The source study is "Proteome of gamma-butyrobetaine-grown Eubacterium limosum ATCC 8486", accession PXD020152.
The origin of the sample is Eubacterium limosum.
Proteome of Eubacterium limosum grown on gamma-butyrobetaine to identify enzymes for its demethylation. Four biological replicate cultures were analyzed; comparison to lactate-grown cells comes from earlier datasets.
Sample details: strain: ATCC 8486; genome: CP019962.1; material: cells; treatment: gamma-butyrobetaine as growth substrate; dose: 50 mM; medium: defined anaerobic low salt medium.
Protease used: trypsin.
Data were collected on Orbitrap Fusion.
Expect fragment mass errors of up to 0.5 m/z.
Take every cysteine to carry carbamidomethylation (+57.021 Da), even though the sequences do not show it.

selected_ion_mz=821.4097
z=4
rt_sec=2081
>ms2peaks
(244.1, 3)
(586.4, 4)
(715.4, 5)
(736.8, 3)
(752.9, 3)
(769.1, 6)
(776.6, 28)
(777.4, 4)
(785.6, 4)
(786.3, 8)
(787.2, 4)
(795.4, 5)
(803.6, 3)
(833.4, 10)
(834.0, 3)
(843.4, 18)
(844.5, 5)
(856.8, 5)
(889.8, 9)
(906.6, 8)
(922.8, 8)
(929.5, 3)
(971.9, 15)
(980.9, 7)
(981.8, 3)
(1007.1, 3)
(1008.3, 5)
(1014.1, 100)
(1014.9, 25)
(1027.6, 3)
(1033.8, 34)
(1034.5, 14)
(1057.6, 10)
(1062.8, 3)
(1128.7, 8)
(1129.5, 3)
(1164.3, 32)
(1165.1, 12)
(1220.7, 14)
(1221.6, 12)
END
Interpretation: IAGEFVAQLKEEGVCDGAHIMAIGAEENVPK (confident, 99%)
PTMs: only the fixed ones
Mass error: +1.1 ppm
Share of listed intensity explained: 75%
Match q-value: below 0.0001
Observed mass: 3281.610 Da
Order not shown by the fragments: I1-A2, G3-E4, A7-L9, E11-V14, C15-D16, G17-M21, E27-V29, P30-K31
Fragment assignments:
mz,ion
244.1,y2
586.4,y5
715.4,y6
769.1,y15(2+)
776.6,b22(3+)
785.6,y22(3+)
786.3,y7
787.2,y7 iso1
833.4,b24(3+)
843.4,y8
844.5,y8 iso1
889.8,y25(3+)
906.6,y17(2+)
922.8,y26(3+)
929.5,b9
971.9,y27(3+)
1014.1,b29(3+)
1027.6,y10
1033.8,y29(3+)
1057.6,b10
1128.7,b21(2+)
1164.3,b22(2+)
1220.7,b23(2+)